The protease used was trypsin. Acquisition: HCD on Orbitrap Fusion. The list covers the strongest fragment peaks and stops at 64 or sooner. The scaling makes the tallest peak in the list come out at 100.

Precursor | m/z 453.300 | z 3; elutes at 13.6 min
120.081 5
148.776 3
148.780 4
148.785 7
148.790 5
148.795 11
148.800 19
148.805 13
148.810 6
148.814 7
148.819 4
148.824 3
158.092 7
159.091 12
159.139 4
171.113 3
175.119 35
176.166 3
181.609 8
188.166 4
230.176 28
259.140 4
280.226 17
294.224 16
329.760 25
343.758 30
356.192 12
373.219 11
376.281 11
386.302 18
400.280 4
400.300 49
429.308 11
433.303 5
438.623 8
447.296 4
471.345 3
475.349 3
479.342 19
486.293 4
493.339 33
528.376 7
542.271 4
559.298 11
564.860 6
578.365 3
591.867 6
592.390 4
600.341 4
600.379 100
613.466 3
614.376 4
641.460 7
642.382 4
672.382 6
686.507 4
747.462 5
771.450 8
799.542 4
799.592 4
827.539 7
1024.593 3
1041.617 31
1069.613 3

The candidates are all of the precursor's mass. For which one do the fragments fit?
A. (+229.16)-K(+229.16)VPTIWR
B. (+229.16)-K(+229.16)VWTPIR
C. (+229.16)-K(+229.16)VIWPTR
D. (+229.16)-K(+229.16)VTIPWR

(+229.16)-K(+229.16)VIWPTR (C).

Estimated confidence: 0.95
Explained peaks: 400.300 is b3++ | 175.119 is y1+ | 493.339 is b4++ | 343.758 is b2++ | 294.224 is b1++ | 159.091 is immonium W | 356.192 is y3-NH3+ | 373.219 is y3+ | 559.298 is y4+ | 771.450 is y6+ | 158.092 is y1-NH3+ | 672.382 is y5+ | 447.296 is precursor-H2O+++ | 259.140 is y2-NH3+ | 799.592 is b3+ | 592.390 is b6++ | 686.507 is b2+ | 542.271 is y4-NH3+